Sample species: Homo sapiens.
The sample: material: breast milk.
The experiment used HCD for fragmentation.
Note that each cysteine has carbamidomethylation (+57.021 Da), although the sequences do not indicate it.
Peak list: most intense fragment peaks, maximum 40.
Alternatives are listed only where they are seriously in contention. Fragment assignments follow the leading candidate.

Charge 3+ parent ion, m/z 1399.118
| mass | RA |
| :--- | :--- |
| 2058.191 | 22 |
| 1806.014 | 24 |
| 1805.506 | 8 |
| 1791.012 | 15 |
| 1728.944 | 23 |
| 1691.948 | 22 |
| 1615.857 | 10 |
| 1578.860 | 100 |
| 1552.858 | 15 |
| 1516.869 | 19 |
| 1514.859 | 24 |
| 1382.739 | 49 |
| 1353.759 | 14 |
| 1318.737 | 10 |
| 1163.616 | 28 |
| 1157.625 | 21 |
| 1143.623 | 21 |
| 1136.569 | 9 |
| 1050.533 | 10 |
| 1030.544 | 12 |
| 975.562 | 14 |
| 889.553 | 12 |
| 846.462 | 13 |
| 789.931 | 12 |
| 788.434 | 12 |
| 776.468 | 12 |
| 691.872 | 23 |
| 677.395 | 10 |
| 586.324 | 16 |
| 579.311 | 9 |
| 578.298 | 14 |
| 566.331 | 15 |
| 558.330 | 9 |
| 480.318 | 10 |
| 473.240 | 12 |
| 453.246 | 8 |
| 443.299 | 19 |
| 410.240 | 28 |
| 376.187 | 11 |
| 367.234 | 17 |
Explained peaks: 1578.860 [y14]; 1382.739 [y12]; 1163.616 [b10]; 410.240 [int PLAQ]; 1806.014 [y33^2+i]; 1514.859 [y14-64]; 1728.944 [b15]; 691.872 [y12^2]; 1691.948 [y15]; 1157.625 [y10]; 1516.869 [y28^2]; 443.299 [y4]; 367.234 [int PAVV]; 586.324 [b5]; 566.331 [int PQNIL]; 1791.012 [y16]; 578.298 [int PYGFL]; 789.931 [y14^2]; 473.240 [b4]; 376.187 [b3]; 1050.533 [b9]; 480.318 [int PAVVL]; 1318.737 [y12-64]; 1615.857 [b14]; 558.330 [a5]; 579.311 [y10^2]; 1805.506 [y33^2]; 453.246 [int LPQN]
Best hit: FVEPIPYGFLPQNILPLAQPAVVLPVPQPEIM(ox)EVPKAK - probable, 90%
Calculated mass: 4194.3207 Da
Cleavages seen: 13 of 37
Order taken from the database: F1-E3, P6-F9, P11-I14, P16-V22, P25-V26, P27-Q28, P29-V34, P35-K38